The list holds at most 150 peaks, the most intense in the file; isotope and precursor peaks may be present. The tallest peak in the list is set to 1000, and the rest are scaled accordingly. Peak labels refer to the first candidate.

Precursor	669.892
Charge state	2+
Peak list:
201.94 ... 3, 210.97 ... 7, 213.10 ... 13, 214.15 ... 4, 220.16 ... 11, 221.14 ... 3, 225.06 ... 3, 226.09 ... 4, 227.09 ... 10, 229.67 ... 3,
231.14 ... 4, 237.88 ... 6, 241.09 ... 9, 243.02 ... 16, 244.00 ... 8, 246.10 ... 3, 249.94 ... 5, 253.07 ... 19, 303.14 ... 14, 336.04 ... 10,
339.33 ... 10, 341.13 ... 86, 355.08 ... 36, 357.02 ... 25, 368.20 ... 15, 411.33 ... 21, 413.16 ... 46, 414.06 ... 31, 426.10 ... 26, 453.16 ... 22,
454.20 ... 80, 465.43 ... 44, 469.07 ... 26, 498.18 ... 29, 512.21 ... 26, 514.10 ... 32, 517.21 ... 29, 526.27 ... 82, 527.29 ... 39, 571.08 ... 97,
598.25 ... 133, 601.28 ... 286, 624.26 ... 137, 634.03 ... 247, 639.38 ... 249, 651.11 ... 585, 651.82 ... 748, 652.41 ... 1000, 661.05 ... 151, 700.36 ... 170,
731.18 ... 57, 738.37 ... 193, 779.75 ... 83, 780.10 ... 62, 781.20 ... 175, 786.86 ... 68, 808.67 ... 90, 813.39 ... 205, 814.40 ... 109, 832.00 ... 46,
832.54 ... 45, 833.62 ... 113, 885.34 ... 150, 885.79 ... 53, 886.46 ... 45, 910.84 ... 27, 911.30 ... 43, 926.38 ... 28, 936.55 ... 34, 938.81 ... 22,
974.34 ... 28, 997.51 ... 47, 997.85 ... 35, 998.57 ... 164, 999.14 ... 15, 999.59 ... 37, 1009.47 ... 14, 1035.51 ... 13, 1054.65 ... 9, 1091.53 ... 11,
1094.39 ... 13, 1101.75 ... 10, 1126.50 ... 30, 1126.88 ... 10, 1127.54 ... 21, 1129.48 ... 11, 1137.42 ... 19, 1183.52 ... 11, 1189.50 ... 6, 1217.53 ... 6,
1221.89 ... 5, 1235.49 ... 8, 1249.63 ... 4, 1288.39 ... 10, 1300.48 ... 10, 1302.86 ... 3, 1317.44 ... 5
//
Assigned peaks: 341.13 -> y3; 454.20 -> y4; 601.28 -> y5; 700.36 -> y6; 813.39 -> y7; 926.38 -> y8; 997.51 -> y9; 1126.50 -> y10; 413.16 -> b4; 526.27 -> b5; 639.38 -> b6; 738.37 -> b7; 998.57 -> b9; 661.05 -> precursor-H2O^2+; 814.40 -> y7 13C
Peptide call: VLEALIVFLNAH (almost certain)
Cleavages seen: 8 of 11
Protein match: General transcription and DNA repair factor IIH subunit TFB4 (TFB4, Q12004)
Protein positions: 53-64
Peptide ends: one end was not made by the enzyme

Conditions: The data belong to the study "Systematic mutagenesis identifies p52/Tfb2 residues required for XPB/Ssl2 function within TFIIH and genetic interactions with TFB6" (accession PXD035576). Sample: Saccharomyces cerevisiae. The sample: material: Rad3-protein A immunoprecipitate (TFIIH) from whole-cell extract; medium: CSM minus leucine; extract: IgG pull-down, TEV elution, trypsin digest. Proteins were proteolysed with trypsin. The instrument used was Orbitrap Eclipse. Expect fragment mass errors of up to 0.5 m/z.